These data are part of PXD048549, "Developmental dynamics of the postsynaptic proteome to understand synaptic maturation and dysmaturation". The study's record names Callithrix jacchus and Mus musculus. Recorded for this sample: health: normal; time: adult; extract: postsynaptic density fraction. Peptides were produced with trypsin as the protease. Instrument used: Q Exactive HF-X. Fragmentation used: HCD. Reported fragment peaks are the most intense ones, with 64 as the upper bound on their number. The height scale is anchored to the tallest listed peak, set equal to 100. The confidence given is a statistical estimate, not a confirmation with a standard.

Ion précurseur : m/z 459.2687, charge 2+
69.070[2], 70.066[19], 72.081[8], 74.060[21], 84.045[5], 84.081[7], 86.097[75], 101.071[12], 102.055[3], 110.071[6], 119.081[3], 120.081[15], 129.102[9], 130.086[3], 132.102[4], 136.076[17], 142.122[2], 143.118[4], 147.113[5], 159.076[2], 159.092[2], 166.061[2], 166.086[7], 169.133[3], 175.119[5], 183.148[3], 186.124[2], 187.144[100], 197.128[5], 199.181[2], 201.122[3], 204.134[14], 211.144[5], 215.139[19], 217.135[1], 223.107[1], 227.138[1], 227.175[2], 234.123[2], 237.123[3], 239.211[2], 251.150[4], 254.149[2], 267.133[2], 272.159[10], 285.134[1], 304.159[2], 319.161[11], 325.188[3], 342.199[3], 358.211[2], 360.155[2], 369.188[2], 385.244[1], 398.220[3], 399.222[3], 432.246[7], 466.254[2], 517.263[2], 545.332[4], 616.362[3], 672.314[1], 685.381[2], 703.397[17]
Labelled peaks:
* 147.113 = y1+
* 204.134 = y2+
* 319.161 = y3+
* 432.246 = y4+
* 545.332 = y5+
* 616.362 = y6+
* 703.397 = y7+
* 215.139 = b2+
* 129.102 = y1-H2O+
* 130.086 = y1-NH3+
* 186.124 = y2-H2O+
* 685.381 = y7-H2O+
* 197.128 = b2-H2O+
* 74.060 = a1+
* 187.144 = a2+
* 159.076 = internal-SA
* 199.181 = internal-LL-CO
* 201.122 = internal-LS
* 227.175 = internal-LL
* 254.149 = internal-LSA-H2O
* 272.159 = internal-LSA
* 342.199 = internal-LLD
* 385.244 = internal-LSAL
* 399.222 = internal-LLDG
* 84.081 = K-NH3 immonium
* 86.097 = L/I immonium
Match: TLSALLDGK
How sure: 0.50
Other contenders: TLSALIDGK (prob. 0.50)
Neutral mass: 916.523 Da